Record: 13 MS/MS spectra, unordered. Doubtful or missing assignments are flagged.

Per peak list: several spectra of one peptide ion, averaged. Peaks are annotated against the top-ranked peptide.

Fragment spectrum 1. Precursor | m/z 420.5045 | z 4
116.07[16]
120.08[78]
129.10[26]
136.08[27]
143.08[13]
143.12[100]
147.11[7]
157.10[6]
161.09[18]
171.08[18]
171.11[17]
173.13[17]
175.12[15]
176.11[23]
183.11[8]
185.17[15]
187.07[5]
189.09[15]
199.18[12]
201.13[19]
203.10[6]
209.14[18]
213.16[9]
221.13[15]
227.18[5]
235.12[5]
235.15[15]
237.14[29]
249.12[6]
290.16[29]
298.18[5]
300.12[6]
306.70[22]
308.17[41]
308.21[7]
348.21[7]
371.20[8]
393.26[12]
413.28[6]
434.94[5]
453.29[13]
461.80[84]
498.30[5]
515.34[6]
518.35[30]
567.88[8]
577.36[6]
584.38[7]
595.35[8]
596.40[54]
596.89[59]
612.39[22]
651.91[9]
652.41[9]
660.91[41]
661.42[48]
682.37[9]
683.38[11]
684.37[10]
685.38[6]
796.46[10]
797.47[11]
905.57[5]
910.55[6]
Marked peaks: {"175.12": "y1+", "413.28": "y7++", "461.80": "y8++", "308.21": "y8+++", "518.35": "y9++", "567.88": "y10++", "596.40": "y11++", "660.91": "y12++", "171.11": "b2+", "905.57": "y8-NH3+", "453.29": "y8-NH3++", "651.91": "y12-H2O++", "143.12": "a2+", "596.89": "y11++ isotope", "652.41": "y12-H2O++ isotope", "661.42": "y12++ isotope"}
Best candidate: GISTEGVLPGKLRVPR
Confidence in the match: near certain
Theoretical neutral mass: 1677.9890 Da | Matched intensity: 43% | Residues whose order the peaks leave open: G1-I2, S3-T4, G10-P15

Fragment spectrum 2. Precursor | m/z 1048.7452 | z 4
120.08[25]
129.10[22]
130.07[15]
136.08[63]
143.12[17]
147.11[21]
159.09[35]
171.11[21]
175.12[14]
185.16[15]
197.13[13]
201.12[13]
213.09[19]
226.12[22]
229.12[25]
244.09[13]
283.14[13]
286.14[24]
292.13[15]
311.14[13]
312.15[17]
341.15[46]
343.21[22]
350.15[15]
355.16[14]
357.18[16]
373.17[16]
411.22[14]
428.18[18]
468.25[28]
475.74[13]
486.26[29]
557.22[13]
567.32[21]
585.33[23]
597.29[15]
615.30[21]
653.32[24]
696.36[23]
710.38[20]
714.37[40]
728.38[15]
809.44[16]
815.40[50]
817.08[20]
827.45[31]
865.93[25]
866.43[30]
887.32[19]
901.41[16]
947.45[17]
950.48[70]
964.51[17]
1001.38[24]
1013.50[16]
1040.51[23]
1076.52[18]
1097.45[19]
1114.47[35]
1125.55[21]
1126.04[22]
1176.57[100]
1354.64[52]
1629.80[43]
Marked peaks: {"147.11": "y1+", "950.48": "y8+", "475.74": "y8++", "1176.57": "y10+", "1629.80": "y14+", "815.40": "y14++", "865.93": "y15++", "1040.51": "y17++", "1125.55": "y19++", "1354.64": "y23++", "373.17": "b4+", "486.26": "b5+", "585.33": "b6+", "714.37": "b7+", "827.45": "b8+", "129.10": "y1-H2O+", "226.12": "b3-H2O+", "355.16": "b4-H2O+", "468.25": "b5-H2O+", "567.32": "b6-H2O+", "696.36": "b7-H2O+", "809.44": "b8-H2O+", "143.12": "internal VA-CO", "171.11": "internal VA", "201.12": "internal VE-CO", "213.09": "internal PD", "229.12": "internal VE", "244.09": "internal DQ", "341.15": "internal PDQ", "350.15": "internal YW", "357.18": "internal DQL", "428.18": "internal PTND", "557.22": "internal PTNDE", "120.08": "immonium F", "136.08": "immonium Y", "159.09": "immonium W", "866.43": "y15++ isotope", "1126.04": "y19++ isotope"}
Best candidate: GSVELVEIPTNDETN[+0.9840]DN[+0.9840]IVAYWTPDQLPEPGKEMNFK
Confidence in the match: toss-up
Close rivals: GSVELVEIPTN[+0.9840]DETN[+0.9840]DNIVAYWTPDQLPEPGKEMNFK (long shot); GSVELVEIPTN[+0.9840]DETNDN[+0.9840]IVAYWTPDQLPEPGKEMNFK (long shot)

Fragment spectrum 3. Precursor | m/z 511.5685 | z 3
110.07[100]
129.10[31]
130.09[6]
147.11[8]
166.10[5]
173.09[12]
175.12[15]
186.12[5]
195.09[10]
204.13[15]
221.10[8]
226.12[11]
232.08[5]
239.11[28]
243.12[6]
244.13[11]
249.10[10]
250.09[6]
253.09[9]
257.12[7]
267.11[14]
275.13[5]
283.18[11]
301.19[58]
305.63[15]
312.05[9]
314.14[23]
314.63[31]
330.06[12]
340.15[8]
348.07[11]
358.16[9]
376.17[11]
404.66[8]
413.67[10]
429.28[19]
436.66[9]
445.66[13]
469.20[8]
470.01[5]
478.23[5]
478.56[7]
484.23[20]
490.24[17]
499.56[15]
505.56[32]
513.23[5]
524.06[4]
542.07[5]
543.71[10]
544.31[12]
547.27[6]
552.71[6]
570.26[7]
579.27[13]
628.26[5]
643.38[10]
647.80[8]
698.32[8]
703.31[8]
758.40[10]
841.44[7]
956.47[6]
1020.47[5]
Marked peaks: {"147.11": "y1+", "204.13": "y2+", "301.19": "y3+", "429.28": "y4+", "544.31": "y5+", "643.38": "y6+", "758.40": "y7+", "1020.47": "y9+", "579.27": "y10++", "647.80": "y11++", "698.32": "y12++", "239.11": "b2+", "376.17": "b3+", "513.23": "b4+", "257.12": "b4++", "628.26": "b5+", "314.63": "b5++", "445.66": "b7++", "552.71": "b9++", "129.10": "y1-H2O+", "130.09": "y1-NH3+", "186.12": "y2-H2O+", "283.18": "y3-H2O+", "841.44": "y8-CH4SO+", "956.47": "y9-CH4SO+", "547.27": "y10-CH4SO++", "570.26": "y10-H2O++", "221.10": "b2-H2O+", "358.16": "b3-H2O+", "305.63": "b5-H2O++", "436.66": "b7-H2O++", "543.71": "b9-H2O++", "490.24": "precursor-CH4SO+++", "505.56": "precursor-H2O+++", "244.13": "internal DK", "253.09": "internal HD", "275.13": "internal HH", "110.07": "immonium H"}
Best candidate: HTHHDM[+15.9949]DVDKPGK
Confidence in the match: near certain
Theoretical neutral mass: 1531.6838 Da | Matched intensity: 69% | Residues whose order the peaks leave open: none

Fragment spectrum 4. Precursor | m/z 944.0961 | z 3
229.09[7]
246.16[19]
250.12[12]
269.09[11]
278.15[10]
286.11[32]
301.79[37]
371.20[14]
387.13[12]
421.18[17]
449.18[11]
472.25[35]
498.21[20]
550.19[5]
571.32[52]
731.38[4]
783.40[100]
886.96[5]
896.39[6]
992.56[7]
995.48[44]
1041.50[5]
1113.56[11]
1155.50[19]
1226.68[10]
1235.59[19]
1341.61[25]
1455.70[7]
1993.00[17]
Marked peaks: {"246.16": "y2+", "472.25": "y4+", "571.32": "y5+", "783.40": "y7+", "995.48": "y9+", "1155.50": "y10+", "1341.61": "y12+", "286.11": "b3+", "449.18": "b4+", "269.09": "b3-NH3+", "421.18": "a4+", "229.09": "internal NN"}
Best candidate: GNNYYDVNELGHISVC[+57.0215]PDPDVPEAR
Confidence in the match: very likely
Theoretical neutral mass: 2829.2664 Da | Matched intensity: 65% | Residues whose order the peaks leave open: G1-N3, Y5-I13, S14-V15, P17-D18, P19-D20, P22-E23, A24-R25

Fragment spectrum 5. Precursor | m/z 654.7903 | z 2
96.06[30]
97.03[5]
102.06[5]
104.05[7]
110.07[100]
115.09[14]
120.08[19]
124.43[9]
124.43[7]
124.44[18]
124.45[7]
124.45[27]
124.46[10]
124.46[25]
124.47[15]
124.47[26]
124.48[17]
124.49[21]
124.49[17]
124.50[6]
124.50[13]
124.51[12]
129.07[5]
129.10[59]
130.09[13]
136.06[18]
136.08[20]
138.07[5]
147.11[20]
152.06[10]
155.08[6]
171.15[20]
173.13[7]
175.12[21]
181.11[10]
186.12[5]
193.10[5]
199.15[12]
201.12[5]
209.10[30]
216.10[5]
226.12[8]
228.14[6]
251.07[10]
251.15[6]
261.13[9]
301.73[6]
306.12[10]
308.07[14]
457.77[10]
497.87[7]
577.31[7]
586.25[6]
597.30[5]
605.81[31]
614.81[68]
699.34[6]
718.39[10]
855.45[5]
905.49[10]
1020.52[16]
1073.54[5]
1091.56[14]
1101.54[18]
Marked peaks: {"175.12": "y1+", "577.31": "y5+", "586.25": "y10++", "209.10": "b2+", "1073.54": "y10-H3PO4+", "306.12": "b3-H2O+", "181.11": "a2+", "605.81": "precursor-H3PO4++", "110.07": "immonium H", "120.08": "immonium F"}
Best candidate: HADNT[+79.9663]LTFGPR
Confidence in the match: very likely
Close rivals: HADNTLT[+79.9663]FGPR (long shot)
Theoretical neutral mass: 1307.5660 Da | Matched intensity: 25% | Residues whose order the peaks leave open: D3-L6, T7-P10

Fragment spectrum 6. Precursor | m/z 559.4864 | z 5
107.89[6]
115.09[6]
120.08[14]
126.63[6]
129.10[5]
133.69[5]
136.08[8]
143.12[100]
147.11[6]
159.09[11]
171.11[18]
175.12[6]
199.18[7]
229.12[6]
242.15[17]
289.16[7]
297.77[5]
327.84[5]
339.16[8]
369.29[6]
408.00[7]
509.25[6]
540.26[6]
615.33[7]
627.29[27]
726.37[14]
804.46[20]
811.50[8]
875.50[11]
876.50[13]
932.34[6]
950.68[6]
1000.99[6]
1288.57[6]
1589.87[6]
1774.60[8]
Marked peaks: {"175.12": "y1+", "289.16": "y3+", "540.26": "y5+", "627.29": "y6+", "726.37": "y7+", "171.11": "b2+", "143.12": "a2+", "229.12": "internal LD", "120.08": "immonium F"}
Best candidate: GILDPEDARDAVRFGADGIVVSNHGGR
Confidence in the match: toss-up

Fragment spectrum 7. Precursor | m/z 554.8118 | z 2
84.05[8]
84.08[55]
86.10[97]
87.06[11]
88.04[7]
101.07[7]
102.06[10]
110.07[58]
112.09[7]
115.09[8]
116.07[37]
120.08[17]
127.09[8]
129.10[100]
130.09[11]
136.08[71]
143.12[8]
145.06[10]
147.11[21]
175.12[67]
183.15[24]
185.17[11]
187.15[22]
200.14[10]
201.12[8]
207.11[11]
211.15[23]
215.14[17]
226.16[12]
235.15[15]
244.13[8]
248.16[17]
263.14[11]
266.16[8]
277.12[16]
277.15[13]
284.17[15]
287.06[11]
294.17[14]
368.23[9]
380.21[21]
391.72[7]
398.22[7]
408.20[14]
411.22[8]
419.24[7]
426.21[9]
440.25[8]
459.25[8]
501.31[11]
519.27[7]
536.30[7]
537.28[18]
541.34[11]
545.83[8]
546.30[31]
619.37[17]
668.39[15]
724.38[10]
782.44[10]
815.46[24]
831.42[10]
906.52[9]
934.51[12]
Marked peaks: {"175.12": "y1+", "668.39": "y5+", "815.46": "y6+", "294.17": "b2+", "724.38": "b5+", "411.22": "b6++", "934.51": "b7+", "368.23": "y3-NH3+", "277.15": "b2-NH3+", "459.25": "b7-NH3++", "906.52": "a7+", "546.30": "precursor-NH3++", "86.10": "immonium L/I", "110.07": "immonium H", "112.09": "immonium R-NH3", "120.08": "immonium F"}
Best candidate: HRFPWPLR
Confidence in the match: near certain
Theoretical neutral mass: 1107.6090 Da | Matched intensity: 34% | Residues whose order the peaks leave open: H1-R2, P4-W5

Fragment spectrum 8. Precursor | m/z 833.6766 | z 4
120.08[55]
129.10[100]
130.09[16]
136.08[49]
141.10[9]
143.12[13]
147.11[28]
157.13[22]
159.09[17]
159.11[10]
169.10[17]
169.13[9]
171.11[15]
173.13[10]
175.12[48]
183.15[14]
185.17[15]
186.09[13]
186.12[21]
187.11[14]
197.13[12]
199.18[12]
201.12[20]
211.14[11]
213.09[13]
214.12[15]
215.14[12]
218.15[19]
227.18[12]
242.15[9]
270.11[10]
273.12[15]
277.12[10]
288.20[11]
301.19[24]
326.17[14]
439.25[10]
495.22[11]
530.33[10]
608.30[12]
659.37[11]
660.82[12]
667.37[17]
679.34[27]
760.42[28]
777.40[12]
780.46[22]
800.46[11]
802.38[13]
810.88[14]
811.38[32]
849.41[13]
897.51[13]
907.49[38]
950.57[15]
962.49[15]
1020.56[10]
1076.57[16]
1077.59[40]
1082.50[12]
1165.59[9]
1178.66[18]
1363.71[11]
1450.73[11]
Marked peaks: {"175.12": "y1+", "800.46": "y7+", "1165.59": "y20++", "777.40": "y20+++", "495.22": "b4+", "608.30": "b5+", "679.34": "b6+", "136.08": "immonium Y"}
Best candidate: HELDIAPPEPPYQPDEIYDALKQGEVLVR
Confidence in the match: toss-up

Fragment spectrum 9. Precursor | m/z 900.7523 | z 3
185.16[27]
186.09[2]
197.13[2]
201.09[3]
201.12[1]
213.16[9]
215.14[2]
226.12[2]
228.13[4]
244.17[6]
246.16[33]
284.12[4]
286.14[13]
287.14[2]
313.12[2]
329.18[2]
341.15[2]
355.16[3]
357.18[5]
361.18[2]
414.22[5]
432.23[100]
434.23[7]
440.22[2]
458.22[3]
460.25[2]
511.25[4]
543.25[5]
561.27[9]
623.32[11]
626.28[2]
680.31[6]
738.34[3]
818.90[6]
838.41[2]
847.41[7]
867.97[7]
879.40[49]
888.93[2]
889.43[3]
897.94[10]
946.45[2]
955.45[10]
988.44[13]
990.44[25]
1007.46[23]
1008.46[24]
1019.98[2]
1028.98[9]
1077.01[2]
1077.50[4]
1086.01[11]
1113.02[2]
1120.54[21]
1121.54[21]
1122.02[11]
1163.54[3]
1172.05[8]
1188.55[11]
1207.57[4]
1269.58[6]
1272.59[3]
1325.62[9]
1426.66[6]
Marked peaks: {"246.16": "y2+", "361.18": "y3+", "460.25": "y4+", "623.32": "y5+", "738.34": "y6+", "988.44": "y8+", "1188.55": "y10+", "1325.62": "y11+", "1426.66": "y12+", "818.90": "y14++", "847.41": "y15++", "897.94": "y16++", "955.45": "y17++", "1028.98": "y18++", "1122.02": "y20++", "1272.59": "y23++", "286.14": "b3+", "357.18": "b4+", "458.22": "b5+", "838.41": "y15-H2O++", "888.93": "y16-H2O++", "889.43": "y16-NH3++", "946.45": "y17-H2O++", "1019.98": "y18-H2O++", "1077.50": "y19-H2O++", "1163.54": "y21-H2O++", "440.22": "b5-H2O+", "511.25": "b6-H2O+", "626.28": "b7-H2O+", "329.18": "a4+", "197.13": "internal LT-H2O", "201.09": "internal EA", "201.12": "internal TV", "215.14": "internal LT", "287.14": "b3+ isotope"}
Best candidate: GVEATAN[+0.9840]FDTGPLTHTVSYDYVDAR
Confidence in the match: near certain
Theoretical neutral mass: 2699.2351 Da | Matched intensity: 34% | Residues whose order the peaks leave open: G1-V2, A6-N7, P12-L13, T16-V17, S18-Y19, A24-R25

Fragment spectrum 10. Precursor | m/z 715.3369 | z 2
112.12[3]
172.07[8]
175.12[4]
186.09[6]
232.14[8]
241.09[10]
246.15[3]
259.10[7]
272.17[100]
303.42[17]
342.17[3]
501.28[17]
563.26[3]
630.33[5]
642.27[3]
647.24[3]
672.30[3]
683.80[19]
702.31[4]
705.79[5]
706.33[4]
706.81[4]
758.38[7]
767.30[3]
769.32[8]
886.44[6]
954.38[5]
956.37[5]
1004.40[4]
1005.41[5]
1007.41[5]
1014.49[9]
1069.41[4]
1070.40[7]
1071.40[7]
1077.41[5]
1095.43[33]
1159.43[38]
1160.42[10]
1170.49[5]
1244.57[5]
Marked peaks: {"175.12": "y1+", "246.15": "y2+", "501.28": "y5+", "630.33": "y6+", "758.38": "y7+", "886.44": "y8+", "1014.49": "y9+", "1244.57": "y11+", "186.09": "b2+", "672.30": "b6+", "563.26": "y10-H2O++", "1095.43": "b10-H2O+", "706.33": "precursor-H2O++", "706.81": "precursor-NH3++"}
Best candidate: GQTEQQQEPSAAR
Confidence in the match: near certain
Theoretical neutral mass: 1428.6593 Da | Matched intensity: 27% | Residues whose order the peaks leave open: G1-Q2, T3-E4, P9-A11

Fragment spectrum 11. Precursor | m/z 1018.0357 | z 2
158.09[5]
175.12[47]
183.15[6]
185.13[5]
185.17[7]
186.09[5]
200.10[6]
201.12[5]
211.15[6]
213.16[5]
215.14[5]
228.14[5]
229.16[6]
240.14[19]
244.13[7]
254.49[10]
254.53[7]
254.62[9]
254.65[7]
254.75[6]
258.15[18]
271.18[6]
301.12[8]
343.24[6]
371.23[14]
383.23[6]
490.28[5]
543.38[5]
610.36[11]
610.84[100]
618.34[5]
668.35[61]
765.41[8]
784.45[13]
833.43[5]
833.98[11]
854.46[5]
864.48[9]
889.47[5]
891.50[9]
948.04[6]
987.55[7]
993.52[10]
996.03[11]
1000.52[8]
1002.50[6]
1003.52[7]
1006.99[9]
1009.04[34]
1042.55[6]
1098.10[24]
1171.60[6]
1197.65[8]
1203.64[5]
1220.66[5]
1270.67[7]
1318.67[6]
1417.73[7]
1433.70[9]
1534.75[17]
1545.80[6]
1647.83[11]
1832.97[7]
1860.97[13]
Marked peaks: {"175.12": "y1+", "490.28": "y4+", "618.34": "y5+", "765.41": "y6+", "864.48": "y7+", "993.52": "y8+", "1220.66": "y10+", "610.84": "y10++", "668.35": "y11++", "889.47": "y15++", "258.15": "b3+", "371.23": "b4+", "1042.55": "b10+", "1171.60": "b11+", "1270.67": "b12+", "1417.73": "b13+", "1545.80": "b14+", "1860.97": "b17+", "158.09": "y1-NH3+", "271.18": "y2-NH3+", "1203.64": "y10-NH3+", "1318.67": "y11-NH3+", "1433.70": "y12-NH3+", "1534.75": "y13-NH3+", "1647.83": "y14-NH3+", "240.14": "b3-H2O+", "343.24": "a4+", "1832.97": "a17+", "1009.04": "precursor-H2O++", "185.13": "internal AL", "201.12": "internal SL", "215.14": "internal LT"}
Best candidate: GSLLLTDDAREVFQMALR
Confidence in the match: near certain
Theoretical neutral mass: 2034.0568 Da | Matched intensity: 65% | Residues whose order the peaks leave open: G1-L3, L5-D7, A9-R10, M15-L17

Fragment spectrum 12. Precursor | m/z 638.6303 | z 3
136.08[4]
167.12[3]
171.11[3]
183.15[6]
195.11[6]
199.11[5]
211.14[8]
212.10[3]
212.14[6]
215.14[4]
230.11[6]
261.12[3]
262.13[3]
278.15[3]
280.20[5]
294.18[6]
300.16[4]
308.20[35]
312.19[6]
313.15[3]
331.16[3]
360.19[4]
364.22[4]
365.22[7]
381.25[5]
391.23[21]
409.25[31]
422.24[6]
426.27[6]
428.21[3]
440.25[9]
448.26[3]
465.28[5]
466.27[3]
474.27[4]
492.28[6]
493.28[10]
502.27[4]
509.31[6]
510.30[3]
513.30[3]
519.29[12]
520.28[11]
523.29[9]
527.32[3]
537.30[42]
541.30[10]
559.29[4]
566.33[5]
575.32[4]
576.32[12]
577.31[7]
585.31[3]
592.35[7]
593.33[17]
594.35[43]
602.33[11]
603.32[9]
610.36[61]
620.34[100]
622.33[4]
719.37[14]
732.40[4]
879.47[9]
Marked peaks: {"422.24": "y3+", "622.33": "y5+", "719.37": "y6+", "360.19": "y6++", "559.29": "y10-H2O++", "136.08": "immonium Y"}
Best candidate: GNESDIYSSEIPAEFQK
Confidence in the match: toss-up

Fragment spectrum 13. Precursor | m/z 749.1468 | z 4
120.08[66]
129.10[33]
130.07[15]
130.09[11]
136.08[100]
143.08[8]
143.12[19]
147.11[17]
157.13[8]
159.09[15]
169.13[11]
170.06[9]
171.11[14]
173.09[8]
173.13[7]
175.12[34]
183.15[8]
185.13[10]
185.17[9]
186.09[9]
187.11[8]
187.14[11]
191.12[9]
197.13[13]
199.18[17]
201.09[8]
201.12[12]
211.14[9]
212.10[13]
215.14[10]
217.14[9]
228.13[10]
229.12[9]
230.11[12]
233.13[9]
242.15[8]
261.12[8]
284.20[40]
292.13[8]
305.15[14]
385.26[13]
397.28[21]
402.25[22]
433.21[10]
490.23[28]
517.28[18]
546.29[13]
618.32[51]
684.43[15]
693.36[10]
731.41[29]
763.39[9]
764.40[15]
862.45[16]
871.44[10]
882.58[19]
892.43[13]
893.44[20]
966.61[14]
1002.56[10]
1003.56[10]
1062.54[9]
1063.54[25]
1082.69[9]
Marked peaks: {"175.12": "y1+", "402.25": "y3+", "517.28": "y4+", "618.32": "y5+", "731.41": "y6+", "862.45": "y7+", "171.11": "b2+", "284.20": "b3+", "397.28": "b4+", "143.12": "a2+", "136.08": "immonium Y"}
Best candidate: GLILIAANYEQLKPYIDDTMLTDVQR
Confidence in the match: very likely
Theoretical neutral mass: 2992.5580 Da | Matched intensity: 34% | Residues whose order the peaks leave open: G1-L2, I5-T19, V24-Q25

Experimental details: Source organism: Escherichia coli. The fragmentation method was HCD.